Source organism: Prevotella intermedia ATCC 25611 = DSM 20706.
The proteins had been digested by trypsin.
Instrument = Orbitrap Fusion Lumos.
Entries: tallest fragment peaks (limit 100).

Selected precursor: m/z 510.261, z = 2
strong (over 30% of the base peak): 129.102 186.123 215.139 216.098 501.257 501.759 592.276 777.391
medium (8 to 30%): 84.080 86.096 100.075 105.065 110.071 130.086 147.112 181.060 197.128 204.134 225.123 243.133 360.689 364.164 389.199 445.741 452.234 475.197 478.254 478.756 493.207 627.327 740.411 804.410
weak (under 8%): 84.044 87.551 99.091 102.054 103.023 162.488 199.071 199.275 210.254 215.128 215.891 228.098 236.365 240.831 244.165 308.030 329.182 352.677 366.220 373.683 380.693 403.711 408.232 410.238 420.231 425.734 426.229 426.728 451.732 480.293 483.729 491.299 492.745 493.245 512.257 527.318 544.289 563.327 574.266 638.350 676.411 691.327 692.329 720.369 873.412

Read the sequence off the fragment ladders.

At charge 2+, a precursor m/z of 510.261 gives a neutral mass of 1018.507 Da.

y series, C-terminal residue first, counted from water plus a proton (19.018):
y1 147.112: +128.094 = K
y2 204.134: +57.022 = G
y3 364.164: +160.030 = C(+57.02)
y4 493.207: +129.043 = E
y5 592.276: +99.069 = V
y6 720.369: +128.093 = K
y7 777.391: +57.022 = G
The gap from the last y ion to the whole peptide (MH+) is 242.12, which corresponds to possibly E + L/I, or K + N (order not shown)

From the N-terminus, the b series, with one proton (1.007) as its origin:
b2 243.133: +242.126 = possibly E + L/I, or K + N (order not shown)
b(n) 527.318: +284.185 = possibly K + R (order not shown)
b(n) 873.412: +346.094 = possibly C(+57.02) + W (order not shown)
Gap between the last b ion and the whole peptide (MH+, less water): 128.09 = K

These steps get as far as <gap 242.126>GKVEC(cam)GK, leaving the gaps open.

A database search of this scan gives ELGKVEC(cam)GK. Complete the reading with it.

EL weighs 242.127, for the gap of 242.126.
Its calculated mass is 1018.512 Da, and the precursor gives 1018.507.

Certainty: confident, 99%
Ions assigned:
* 147.112 = y1
* 204.134 = y2
* 364.164 = y3
* 493.207 = y4
* 592.276 = y5
* 720.369 = y6
* 360.689 = y6^2
* 777.391 = y7
* 389.199 = y7^2
* 445.741 = y8^2
* 243.133 = b2
* 527.318 = b5
* 873.412 = b8
* 129.102 = y1-18
* 130.086 = y1-17
* 186.123 = y2-18
* 475.197 = y4-18
* 574.266 = y5-18
* 225.123 = b2-18
* 410.238 = b4-18
* 638.350 = b6-18
* 102.054 = a1
* 215.139 = a2
* 501.257 = p-18^2
* 84.044 = imm. E-18
* 84.080 = imm. K-17
* 86.096 = imm. L/I
Further peaks fit a co-eluting peptide: SQIM(ox)HM(ox)LK, charge 2, m/z 510.25; its peaks: b2 216.098, b3 329.182, y4 544.289, y5 691.327, y6 804.410